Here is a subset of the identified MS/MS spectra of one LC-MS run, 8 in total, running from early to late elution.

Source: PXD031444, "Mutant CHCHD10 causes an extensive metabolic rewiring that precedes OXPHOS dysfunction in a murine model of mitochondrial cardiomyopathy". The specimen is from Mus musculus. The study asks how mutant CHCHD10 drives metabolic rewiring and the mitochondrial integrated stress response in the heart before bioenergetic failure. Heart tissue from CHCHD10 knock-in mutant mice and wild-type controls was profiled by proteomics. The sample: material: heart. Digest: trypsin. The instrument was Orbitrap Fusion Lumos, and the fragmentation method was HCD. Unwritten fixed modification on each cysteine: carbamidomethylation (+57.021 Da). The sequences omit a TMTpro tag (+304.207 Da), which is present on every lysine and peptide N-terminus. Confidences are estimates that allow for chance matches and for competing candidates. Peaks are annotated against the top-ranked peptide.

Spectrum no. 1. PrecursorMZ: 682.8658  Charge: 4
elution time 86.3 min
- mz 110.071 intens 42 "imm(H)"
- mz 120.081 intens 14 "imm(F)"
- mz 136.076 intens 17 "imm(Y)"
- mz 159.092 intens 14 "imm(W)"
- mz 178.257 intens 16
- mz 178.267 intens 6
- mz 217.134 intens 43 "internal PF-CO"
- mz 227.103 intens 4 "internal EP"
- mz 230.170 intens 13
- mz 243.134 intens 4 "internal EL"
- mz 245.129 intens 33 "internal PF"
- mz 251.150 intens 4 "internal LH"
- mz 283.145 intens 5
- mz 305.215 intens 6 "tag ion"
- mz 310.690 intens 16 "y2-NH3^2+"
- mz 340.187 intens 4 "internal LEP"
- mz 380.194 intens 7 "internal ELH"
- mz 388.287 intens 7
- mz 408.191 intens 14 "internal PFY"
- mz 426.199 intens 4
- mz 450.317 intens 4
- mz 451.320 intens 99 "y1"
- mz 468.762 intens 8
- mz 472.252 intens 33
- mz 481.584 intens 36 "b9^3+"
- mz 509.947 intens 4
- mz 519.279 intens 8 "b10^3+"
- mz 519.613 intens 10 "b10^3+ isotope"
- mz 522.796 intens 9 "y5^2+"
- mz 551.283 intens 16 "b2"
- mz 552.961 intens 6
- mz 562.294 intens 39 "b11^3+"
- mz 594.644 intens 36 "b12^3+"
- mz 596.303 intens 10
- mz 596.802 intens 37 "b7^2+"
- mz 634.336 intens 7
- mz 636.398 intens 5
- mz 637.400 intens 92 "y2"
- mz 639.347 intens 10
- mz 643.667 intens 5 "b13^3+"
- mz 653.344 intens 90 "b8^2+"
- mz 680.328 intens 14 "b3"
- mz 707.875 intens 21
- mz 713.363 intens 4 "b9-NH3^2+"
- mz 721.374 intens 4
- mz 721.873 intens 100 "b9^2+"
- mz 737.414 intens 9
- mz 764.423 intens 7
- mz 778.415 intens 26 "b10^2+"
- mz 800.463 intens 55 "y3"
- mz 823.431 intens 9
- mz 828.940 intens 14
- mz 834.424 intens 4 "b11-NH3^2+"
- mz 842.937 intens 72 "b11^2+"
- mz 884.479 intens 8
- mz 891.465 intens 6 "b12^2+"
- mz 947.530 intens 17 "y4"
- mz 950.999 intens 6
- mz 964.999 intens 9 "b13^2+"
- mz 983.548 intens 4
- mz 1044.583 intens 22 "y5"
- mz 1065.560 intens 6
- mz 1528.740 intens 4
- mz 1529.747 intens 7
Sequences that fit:
* MDEVRQELHLEPFYWK [almost certain, 99%]
Modified residues: only the fixed ones
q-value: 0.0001
From protein: Laminin subunit alpha-2 (Lama2, Q60675)
Protein positions: 1217-1232
Residues the ladder does not order: M1-D2, V4-E7

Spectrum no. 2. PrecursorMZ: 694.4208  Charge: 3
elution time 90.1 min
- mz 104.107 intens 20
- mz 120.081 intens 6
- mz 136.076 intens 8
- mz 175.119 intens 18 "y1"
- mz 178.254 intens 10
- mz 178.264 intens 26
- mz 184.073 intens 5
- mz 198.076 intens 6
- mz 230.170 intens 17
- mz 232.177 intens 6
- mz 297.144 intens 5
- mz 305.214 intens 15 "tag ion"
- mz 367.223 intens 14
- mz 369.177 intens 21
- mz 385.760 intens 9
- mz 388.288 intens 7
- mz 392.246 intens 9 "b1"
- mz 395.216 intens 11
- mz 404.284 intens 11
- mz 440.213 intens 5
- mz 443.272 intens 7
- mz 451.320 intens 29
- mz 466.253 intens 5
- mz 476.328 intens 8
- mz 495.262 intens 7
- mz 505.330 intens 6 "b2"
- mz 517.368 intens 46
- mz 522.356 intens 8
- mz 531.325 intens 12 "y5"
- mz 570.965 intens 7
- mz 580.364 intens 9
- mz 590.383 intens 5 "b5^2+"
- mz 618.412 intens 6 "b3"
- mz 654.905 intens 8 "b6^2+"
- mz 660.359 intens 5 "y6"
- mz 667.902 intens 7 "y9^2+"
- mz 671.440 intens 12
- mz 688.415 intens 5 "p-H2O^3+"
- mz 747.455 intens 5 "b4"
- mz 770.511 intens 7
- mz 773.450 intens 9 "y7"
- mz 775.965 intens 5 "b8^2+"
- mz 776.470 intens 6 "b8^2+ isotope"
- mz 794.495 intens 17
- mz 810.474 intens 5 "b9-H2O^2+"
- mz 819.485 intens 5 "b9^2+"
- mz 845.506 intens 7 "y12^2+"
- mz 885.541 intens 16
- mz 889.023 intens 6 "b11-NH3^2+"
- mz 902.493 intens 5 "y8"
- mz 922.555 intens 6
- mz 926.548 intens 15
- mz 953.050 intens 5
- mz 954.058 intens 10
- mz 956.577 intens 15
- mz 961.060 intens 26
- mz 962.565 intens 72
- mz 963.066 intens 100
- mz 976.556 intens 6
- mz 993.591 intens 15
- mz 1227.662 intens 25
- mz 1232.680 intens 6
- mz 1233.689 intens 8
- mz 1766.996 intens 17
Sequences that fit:
* SLLEKELESVGIR [almost certain, 99%]
Modified residues: only the fixed ones
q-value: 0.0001
From protein: Developmentally-regulated GTP-binding protein 2 (Drg2, Q9QXB9)
Protein positions: 157-169
Residues the ladder does not order: V10-I12
Likely interfering peptide: VLPGVDALSNV, 2+, precursor 694.41. Ions: b2 = 517.368, b4 = 671.440, b5 = 770.511, b6 = 885.541, b7 = 956.577

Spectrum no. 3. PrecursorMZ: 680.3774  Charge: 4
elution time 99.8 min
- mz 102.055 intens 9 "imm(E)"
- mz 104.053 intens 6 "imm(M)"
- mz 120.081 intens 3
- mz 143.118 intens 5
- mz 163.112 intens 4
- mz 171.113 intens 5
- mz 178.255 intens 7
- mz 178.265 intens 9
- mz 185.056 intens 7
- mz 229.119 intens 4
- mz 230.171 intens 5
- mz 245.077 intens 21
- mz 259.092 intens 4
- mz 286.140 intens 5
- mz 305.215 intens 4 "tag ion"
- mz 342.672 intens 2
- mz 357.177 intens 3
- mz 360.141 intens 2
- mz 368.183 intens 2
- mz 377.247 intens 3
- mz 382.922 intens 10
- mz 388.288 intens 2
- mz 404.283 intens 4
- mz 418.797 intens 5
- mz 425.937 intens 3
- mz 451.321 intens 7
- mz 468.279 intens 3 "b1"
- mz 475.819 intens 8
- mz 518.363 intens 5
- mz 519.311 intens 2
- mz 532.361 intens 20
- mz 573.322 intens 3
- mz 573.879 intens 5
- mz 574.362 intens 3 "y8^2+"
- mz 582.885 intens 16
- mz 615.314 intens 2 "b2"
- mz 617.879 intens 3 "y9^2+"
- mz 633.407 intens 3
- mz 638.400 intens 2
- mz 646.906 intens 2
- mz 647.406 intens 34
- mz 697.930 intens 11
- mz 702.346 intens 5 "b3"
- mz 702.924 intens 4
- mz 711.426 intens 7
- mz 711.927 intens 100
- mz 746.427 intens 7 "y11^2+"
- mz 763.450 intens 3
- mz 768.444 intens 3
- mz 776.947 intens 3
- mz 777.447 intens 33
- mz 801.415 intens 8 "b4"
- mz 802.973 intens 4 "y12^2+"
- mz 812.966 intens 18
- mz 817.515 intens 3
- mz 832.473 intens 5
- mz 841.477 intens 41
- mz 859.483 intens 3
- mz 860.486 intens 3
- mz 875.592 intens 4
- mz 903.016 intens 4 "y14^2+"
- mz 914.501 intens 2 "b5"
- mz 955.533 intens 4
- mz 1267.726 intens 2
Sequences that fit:
* YM[+15.9949]SVIAELEQSGLGAELKR [highly likely, 90%]
Modified residues: oxidation on M2
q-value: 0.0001
From protein: ATP synthase mitochondrial F1 complex assembly factor 1 (Atpaf1, Q811I0)
Protein positions: 299-317
Residues the ladder does not order: A6-E7, E9-Q10, G12-R19

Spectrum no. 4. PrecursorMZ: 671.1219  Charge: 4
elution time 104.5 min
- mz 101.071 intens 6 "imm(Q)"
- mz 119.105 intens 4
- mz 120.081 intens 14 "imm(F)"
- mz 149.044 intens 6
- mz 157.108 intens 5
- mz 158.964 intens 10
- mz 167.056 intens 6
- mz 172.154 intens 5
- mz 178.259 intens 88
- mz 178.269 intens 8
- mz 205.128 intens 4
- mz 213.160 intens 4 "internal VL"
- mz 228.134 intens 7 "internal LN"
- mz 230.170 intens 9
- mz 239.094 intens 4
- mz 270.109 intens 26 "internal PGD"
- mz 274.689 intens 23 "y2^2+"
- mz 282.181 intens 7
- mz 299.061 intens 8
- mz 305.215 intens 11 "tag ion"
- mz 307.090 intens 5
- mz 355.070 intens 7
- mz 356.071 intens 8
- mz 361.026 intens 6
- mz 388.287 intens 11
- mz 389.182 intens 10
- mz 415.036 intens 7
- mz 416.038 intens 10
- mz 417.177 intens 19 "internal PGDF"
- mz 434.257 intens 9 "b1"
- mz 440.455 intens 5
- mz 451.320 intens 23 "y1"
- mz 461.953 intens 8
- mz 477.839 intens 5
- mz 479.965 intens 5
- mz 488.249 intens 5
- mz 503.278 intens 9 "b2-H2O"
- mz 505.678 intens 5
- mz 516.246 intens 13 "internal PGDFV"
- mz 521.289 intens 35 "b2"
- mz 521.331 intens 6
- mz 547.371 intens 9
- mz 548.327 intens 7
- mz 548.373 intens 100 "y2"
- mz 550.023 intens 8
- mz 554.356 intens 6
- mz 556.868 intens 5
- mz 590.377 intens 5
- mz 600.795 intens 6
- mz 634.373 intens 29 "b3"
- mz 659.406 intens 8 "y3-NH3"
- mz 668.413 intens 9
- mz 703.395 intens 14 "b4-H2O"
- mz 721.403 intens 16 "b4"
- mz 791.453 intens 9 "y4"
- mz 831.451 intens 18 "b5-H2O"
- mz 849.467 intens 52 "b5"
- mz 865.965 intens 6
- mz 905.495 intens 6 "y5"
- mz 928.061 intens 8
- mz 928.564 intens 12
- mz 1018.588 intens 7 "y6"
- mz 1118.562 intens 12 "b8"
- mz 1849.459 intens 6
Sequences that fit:
* ESLSQPGDFVLSVLNDQPK [almost certain, 99%]
Modified residues: only the fixed ones
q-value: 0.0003
From protein: Tyrosine-protein phosphatase non-receptor type 6 (Ptpn6, P29351)
Protein positions: 137-155
Residues the ladder does not order: P6-D8, F9-V13, D16-Q17

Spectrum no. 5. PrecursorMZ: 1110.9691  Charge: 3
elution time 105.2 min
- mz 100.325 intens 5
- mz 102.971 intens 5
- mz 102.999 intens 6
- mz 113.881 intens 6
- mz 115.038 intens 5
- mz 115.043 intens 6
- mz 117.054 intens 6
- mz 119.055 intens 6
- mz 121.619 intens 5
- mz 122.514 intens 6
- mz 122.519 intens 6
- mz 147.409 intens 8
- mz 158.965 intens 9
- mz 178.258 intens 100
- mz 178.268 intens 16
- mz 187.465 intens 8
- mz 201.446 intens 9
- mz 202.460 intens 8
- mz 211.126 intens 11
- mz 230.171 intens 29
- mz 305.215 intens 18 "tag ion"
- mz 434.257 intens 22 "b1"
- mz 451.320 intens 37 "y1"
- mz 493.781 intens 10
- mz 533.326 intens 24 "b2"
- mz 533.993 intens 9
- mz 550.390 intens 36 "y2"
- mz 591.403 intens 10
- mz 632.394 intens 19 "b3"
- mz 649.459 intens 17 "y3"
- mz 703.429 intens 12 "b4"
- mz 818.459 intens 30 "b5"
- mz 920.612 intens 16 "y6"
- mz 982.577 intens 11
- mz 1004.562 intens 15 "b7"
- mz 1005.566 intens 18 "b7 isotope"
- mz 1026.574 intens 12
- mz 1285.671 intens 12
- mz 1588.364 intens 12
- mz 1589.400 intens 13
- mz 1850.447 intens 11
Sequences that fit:
* EVVADSVWVDVKDSCIGTLVVK [highly likely, 90%]
Modified residues: only the fixed ones
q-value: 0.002
From protein: Complement C3 (C3, P01027)
Protein positions: 545-566
Residues the ladder does not order: S6-V7, W8-I16, G17-L19

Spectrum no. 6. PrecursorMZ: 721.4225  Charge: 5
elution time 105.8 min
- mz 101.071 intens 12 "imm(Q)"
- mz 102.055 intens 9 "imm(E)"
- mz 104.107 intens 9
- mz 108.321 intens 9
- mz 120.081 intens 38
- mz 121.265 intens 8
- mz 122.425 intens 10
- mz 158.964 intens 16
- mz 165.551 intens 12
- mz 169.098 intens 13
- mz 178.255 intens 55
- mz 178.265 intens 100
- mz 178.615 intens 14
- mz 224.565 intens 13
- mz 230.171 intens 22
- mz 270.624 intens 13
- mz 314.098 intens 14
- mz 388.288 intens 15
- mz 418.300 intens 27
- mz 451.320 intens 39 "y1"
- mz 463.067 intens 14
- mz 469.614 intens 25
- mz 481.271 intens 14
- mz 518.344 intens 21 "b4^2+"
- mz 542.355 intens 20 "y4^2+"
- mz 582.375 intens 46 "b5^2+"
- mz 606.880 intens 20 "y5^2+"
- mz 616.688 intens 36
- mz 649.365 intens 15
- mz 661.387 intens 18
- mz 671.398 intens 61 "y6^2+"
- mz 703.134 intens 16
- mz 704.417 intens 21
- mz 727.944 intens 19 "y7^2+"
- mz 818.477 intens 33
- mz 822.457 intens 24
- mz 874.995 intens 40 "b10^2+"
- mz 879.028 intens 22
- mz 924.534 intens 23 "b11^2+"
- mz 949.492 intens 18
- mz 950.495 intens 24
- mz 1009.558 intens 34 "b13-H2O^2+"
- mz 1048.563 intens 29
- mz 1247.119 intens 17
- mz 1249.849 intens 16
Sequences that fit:
* ANKLQNELDNVSTLLEEAEKK [highly likely, 90%]
Modified residues: only the fixed ones
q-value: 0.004
From protein: Myosin-10 (Myh10, Q61879)
Protein positions: 1282-1302
Residues the ladder does not order: A1-L4, N6-N10, S12-L14, A18-K20

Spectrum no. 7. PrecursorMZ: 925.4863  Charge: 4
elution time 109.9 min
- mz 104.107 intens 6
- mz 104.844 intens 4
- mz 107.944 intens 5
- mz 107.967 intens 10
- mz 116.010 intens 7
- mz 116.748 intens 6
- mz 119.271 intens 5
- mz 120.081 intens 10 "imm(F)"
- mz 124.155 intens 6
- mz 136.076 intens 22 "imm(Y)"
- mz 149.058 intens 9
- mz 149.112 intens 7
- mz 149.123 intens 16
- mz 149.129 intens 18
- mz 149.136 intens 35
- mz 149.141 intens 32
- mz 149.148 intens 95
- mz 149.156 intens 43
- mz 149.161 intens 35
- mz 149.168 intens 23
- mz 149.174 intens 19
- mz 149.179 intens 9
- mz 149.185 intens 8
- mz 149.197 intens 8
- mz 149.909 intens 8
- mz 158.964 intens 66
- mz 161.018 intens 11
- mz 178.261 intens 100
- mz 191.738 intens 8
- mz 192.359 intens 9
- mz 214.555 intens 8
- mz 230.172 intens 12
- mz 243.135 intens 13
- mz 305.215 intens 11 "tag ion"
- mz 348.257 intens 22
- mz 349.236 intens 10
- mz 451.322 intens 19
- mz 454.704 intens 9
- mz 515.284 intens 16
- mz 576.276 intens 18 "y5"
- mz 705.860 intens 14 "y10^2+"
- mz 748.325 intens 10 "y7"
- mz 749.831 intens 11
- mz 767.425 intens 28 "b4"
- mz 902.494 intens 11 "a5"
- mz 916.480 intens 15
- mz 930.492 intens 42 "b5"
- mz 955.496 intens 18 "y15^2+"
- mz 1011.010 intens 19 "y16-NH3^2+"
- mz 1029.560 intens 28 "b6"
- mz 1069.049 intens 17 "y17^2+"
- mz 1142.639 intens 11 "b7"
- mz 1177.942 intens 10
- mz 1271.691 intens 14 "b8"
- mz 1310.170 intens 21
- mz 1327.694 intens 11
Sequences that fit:
* FIDSYVLEYQVQGLLTDKTEGDGESQR [highly likely, 90%]
Modified residues: only the fixed ones
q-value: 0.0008
From protein: CBP80/20-dependent translation initiation factor (Ctif, Q6PEE2)
Protein positions: 27-53
Residues the ladder does not order: F1-S4, Y9-Q10, V11-Q12, G13-D17, K18-E20, G21-D22, G23-R27

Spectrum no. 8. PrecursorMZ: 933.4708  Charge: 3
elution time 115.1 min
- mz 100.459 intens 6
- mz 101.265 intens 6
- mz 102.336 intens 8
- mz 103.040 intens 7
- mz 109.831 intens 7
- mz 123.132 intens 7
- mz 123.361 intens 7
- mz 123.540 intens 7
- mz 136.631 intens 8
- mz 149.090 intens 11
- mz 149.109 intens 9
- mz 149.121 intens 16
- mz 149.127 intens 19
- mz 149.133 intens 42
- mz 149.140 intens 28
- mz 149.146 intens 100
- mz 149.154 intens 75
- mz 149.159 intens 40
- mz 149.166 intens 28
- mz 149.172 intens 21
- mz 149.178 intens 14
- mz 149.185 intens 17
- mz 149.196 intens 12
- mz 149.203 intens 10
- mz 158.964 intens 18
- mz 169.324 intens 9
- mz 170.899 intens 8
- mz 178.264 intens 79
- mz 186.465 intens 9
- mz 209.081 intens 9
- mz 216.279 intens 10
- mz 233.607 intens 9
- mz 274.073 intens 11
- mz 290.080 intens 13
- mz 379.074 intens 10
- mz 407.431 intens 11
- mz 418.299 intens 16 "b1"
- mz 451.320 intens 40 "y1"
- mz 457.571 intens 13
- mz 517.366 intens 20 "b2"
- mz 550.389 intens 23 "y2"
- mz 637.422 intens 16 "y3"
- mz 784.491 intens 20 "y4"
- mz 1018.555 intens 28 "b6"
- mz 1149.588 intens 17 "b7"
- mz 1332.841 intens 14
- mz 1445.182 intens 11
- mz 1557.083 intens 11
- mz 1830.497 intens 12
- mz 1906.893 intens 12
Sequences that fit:
* LVWEDAMTQFCEAEFSVK [highly likely, 90%]
Modified residues: only the fixed ones
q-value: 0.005
Residues the ladder does not order: W3-A6, T8-E14